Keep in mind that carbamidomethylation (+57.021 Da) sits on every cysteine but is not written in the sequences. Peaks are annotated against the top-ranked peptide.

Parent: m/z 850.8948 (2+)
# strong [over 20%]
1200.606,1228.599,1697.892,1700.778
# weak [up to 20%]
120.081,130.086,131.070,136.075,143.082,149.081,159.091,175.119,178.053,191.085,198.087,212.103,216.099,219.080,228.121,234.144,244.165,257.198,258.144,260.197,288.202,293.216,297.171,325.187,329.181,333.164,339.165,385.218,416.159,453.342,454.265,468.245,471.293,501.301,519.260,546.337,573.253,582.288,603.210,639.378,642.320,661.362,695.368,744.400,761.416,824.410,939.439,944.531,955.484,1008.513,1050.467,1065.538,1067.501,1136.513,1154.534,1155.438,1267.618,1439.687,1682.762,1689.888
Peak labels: 120.08 immonium F | 130.09 y1-17 | 191.09 a2 | 219.08 b2 | 234.14 y2 | 416.16 b4-18 | 468.25 y4 | 582.29 y5 | 695.37 y6 | 824.41 y7 | 939.44 y8 | 1050.47 y9-17 | 1067.50 y9 | 1136.51 y10-18 | 1154.53 y10 | 1267.62 y11 | 1700.78 p
Suggested sequence: SMSQLSQDEINSFSK (99%)
Elemental formula: C70H113N19O28S | Monoisotopic mass: 1699.7723 Da | Matched intensity: 39% | Cleavages seen: 10 of 14 | Protein match: Zeta toxin domain-containing protein (LOC112276807, A0A2K1L007)
Likely also present: RVEPYVTYGYPNLK, 2+, precursor 849.95. Ions: 260.20 y2 | 385.22 b3 | 471.29 y4 | 744.40 b6 | 955.48 y8 | 1008.51 b8 | 1065.54 b9 | 1228.60 b10 | 1439.69 b12

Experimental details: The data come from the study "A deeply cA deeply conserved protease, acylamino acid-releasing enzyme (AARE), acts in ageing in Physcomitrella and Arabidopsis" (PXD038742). Sample conditions: organism: Physcomitrella patens. enzyme=trypsin. Instrument for these spectra: Q Exactive.